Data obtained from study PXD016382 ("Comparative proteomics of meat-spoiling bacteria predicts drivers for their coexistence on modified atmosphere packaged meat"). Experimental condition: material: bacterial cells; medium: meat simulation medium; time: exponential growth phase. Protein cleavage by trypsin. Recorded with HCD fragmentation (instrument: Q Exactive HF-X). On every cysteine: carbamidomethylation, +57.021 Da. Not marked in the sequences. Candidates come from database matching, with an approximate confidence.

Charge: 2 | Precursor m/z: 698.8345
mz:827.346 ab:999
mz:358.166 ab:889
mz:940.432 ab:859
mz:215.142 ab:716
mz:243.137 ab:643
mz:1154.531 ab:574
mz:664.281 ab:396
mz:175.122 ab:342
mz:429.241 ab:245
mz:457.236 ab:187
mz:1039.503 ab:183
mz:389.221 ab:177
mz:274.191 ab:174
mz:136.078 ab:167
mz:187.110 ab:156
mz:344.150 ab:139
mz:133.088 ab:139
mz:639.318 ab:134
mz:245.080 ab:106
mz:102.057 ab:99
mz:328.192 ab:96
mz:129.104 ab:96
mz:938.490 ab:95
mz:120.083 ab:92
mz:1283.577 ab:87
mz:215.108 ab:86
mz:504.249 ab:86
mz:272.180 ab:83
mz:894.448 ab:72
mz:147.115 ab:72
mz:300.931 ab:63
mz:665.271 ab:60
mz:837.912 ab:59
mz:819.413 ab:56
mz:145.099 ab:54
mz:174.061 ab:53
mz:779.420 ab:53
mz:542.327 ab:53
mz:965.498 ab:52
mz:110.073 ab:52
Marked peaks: 175.122 y(1) +R | 389.221 y(3) +VD | 504.249 y(4) +D | 664.281 y(5) +C | 827.346 y(6) +Y | 940.432 y(7) +L | 1039.503 y(8) +V | 1154.531 y(9) +D | 1283.577 y(10) +E | 243.137 b(2) +LE | 358.166 b(3) +D | 457.236 b(4) +V | 215.142 a(2) | 429.241 a(4) | 187.110 DV-CO internal | 215.108 DV internal | 245.080 ED internal | 328.192 DVL internal | 344.150 EDV internal | 102.057 Imm-E | 136.078 Imm-Y
Proposed sequence: LEDVLYCDVDR, 0.99
Monoisotopic mass: 1395.6340 Da; Mass error: +14.6 ppm; Share of listed intensity explained: 83%; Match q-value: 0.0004